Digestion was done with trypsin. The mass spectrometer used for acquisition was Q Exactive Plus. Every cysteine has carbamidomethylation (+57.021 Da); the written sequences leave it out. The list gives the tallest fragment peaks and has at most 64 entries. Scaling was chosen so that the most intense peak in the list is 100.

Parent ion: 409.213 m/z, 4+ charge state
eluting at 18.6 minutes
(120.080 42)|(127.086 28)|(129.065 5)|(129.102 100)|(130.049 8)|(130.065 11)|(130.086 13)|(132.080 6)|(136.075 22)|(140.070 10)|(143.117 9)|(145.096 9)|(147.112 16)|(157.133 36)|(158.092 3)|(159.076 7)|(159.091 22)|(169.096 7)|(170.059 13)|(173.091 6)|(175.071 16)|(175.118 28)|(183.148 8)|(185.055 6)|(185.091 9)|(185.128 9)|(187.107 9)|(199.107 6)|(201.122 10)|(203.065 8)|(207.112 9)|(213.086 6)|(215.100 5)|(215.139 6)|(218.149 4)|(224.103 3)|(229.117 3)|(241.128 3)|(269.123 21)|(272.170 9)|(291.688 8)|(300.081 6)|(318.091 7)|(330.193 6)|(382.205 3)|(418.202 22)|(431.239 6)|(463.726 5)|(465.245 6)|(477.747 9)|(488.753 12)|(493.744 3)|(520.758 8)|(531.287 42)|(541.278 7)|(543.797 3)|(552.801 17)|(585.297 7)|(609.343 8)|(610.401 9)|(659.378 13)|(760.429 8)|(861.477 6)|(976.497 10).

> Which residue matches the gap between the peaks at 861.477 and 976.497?
The spacing of 115.020 matches aspartate (D), whose residue mass is 115.027.

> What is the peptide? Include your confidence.
VDSDLKDTTKLNER
Estimated probability: 0.90

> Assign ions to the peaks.
y1 (175.118), y3 (418.202), y4 (531.287), y5 (659.378), y5²⁺ (330.193), y6 (760.429), y7 (861.477), y7²⁺ (431.239), y8 (976.497), y8²⁺ (488.753), y9²⁺ (552.801), y10²⁺ (609.343), b2 (215.100), y1-NH3 (158.092), y9-H2O²⁺ (543.797), a2 (187.107), int(DSD-H2O) (300.081), int(DSD) (318.091)

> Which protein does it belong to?
Uncharacterized protein (PTTT1_LOCUS17163, A0A8J9X3Q5), residues 64 to 77.

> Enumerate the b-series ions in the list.
b2.

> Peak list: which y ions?
y1, y3, y4, y5, y6, y7, y8, y9 and y10.

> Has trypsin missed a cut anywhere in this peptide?
2, C-terminal to K6 and K10.